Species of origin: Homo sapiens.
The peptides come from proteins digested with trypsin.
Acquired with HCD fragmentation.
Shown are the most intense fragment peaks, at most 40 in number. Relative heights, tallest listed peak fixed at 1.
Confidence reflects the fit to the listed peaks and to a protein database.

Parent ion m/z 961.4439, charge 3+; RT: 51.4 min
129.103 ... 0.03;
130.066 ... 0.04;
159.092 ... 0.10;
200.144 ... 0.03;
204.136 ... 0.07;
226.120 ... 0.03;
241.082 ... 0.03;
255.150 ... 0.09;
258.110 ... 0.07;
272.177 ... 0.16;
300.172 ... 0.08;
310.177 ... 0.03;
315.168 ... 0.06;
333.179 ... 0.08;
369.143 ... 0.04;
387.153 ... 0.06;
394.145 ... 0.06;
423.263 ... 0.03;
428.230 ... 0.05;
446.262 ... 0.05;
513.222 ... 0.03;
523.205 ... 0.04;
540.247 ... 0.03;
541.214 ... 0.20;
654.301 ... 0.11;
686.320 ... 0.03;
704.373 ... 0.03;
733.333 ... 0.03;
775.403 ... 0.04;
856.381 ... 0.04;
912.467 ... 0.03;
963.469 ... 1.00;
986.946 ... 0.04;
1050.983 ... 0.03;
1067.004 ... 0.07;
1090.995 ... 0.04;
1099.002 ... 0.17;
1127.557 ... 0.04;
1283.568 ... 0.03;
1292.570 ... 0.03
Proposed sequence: WLQEEPGAFN(deam)WSMYSQHAC(cam)LIEGK (possible) or WLQEEPGAFNWSMYSQ(deam)HAC(cam)LIEGK (unlikely)
Neutral mass: 2881.310 Da
Peak assignments (top candidate): y1-18 at 129.103; imm(W) at 159.092; y2 at 204.136; int(PGA) at 226.120; a2 at 272.177; b2 at 300.172; y3-18 at 315.168; y3 at 333.179; int(QEE-18) at 369.143; int(QEE) at 387.153; b3 at 428.230; y4 at 446.262; b4-17 at 540.247; b5 at 686.320; y19^2 at 1099.002; y22-17^2 at 1283.568